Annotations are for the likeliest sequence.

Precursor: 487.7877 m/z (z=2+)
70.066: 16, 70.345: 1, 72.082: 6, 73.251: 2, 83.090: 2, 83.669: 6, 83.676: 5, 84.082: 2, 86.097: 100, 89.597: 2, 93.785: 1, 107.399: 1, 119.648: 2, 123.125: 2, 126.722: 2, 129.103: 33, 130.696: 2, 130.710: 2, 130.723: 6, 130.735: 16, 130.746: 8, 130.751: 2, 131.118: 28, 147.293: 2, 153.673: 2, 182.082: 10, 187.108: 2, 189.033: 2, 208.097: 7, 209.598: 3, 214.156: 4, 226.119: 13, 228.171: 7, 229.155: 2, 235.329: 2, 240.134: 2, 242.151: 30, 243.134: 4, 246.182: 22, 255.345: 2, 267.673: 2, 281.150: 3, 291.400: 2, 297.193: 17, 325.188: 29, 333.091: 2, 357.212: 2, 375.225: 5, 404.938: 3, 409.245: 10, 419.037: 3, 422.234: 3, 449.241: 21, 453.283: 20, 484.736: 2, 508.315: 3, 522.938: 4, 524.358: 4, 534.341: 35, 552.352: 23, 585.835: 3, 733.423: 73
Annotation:
70.066	imm. P
72.082	imm. V
84.082	imm. K-NH3
86.097	imm. L/I
182.082	y1
214.156	a2
226.119	int(QP)
228.171	int(VK)
242.151	b2
281.150	y2
325.188	int(PGAV)
409.245	y3
453.283	int(PGAVK)
508.315	y4
552.352	int(PGAVKV)
733.423	y7
Best match: IQPGAVKVY
Assignment confidence: 0.99
Other contenders: none close
PTMs: none
Formula: C46H75N11O12
Calculated monoisotopic mass: 973.5597 Da
Share of listed intensity explained: 55%
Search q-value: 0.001
Measured neutral mass: 973.561 Da

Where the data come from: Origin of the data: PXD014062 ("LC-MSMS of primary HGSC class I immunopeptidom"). The specimen is from Homo sapiens. Conditions of this sample: material: ovarian tumor tissue; clinical group: high-grade serous ovarian carcinoma; extract: MHC class I immunoprecipitated peptides (W6/32). Measurement was carried out with no protease digestion. Data acquired on Q Exactive HF.